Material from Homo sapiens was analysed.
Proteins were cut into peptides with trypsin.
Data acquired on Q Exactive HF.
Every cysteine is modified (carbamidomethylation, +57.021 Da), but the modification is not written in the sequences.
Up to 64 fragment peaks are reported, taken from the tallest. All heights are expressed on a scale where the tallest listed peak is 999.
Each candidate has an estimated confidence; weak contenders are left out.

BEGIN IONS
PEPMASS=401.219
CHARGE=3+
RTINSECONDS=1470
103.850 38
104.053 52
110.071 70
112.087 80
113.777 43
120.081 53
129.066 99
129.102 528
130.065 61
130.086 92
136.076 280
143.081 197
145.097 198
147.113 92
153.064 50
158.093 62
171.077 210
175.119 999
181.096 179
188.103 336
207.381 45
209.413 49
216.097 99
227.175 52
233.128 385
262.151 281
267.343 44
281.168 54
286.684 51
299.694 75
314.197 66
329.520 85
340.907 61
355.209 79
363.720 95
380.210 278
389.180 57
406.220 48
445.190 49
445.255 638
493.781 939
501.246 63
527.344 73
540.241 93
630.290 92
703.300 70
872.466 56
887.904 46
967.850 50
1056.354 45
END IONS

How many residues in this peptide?
10 residues long.

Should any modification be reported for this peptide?
No reportable modification.

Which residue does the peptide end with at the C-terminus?
The residue is arginine (R).

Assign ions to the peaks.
[(175.119, "y1 +R"), (527.344, "y4 +PVR"), (299.694, "y5²⁺ +A"), (363.720, "y6²⁺ +Q"), (445.255, "y7²⁺ +Y"), (493.781, "y8²⁺ +P"), (329.520, "y8³⁺"), (216.097, "b2 +NT"), (158.093, "y1-NH3"), (314.197, "y2-NH3"), (355.209, "y6-NH3²⁺"), (872.466, "y7-NH3"), (188.103, "a2"), (389.180, "internal PYQ"), (112.087, "imm R-NH3"), (136.076, "imm Y")]

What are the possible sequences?
NTPYQAPVRR
P(correct): 0.99